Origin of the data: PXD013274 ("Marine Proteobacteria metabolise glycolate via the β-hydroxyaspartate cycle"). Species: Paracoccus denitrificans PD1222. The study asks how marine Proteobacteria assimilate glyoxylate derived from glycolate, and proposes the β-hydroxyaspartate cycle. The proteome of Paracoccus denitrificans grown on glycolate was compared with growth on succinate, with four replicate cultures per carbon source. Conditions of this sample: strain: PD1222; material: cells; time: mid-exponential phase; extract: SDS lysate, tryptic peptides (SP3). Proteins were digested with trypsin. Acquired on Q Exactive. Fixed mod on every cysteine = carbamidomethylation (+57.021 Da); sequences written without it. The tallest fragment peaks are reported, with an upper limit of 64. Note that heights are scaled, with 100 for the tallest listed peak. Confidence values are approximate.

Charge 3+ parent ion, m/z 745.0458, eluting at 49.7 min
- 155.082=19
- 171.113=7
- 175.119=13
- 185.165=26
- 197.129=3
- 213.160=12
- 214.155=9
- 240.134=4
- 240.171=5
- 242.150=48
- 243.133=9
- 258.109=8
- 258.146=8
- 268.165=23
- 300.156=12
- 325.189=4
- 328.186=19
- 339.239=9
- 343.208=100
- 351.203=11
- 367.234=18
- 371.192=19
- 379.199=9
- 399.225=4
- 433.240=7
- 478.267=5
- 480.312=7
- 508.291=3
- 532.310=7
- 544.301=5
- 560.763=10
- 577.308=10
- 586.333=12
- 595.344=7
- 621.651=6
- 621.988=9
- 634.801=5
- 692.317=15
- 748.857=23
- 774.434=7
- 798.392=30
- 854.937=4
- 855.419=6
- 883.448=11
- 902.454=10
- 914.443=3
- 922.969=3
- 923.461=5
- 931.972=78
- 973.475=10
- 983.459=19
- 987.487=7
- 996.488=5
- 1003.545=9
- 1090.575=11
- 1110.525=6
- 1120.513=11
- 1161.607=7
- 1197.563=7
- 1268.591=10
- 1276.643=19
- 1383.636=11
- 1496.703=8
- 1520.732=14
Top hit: AGIEPGIVIDASHANSDKDPAR (prob. 99%)
Chemical formula: C94H153N29O34
Calculated monoisotopic mass: 2232.1135 Da
Error: +0.9 ppm
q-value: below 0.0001
Species: Paracoccus denitrificans
Fragment matches:
175.119	y1
343.208	y3
586.333	y5
973.475	y9
1110.525	y10
1197.563	y11
1268.591	y12
634.801	y12 2+
1383.636	y13
692.317	y13 2+
1496.703	y14
748.857	y14 2+
798.392	y15 2+
854.937	y16 2+
883.448	y17 2+
931.972	y18 2+
996.488	y19 2+
242.150	b3
371.192	b4
922.969	y18-H2O 2+
923.461	y18-NH3 2+
987.487	y19-H2O 2+
214.155	a3
155.082	internal PG
171.113	internal GI
185.165	internal IV-CO
213.160	internal IV
243.133	internal IE
268.165	internal PGI
300.156	internal GIE
328.186	internal VID
367.234	internal PGIV
399.225	internal VIDA
595.344	internal PGIVID
Probably co-isolated: GVTLHGAYDFGPTR (2+, m/z 745.87): b3 258.146, b5 508.291, y5 577.308, b9 914.443, y9 983.459, y10 1120.513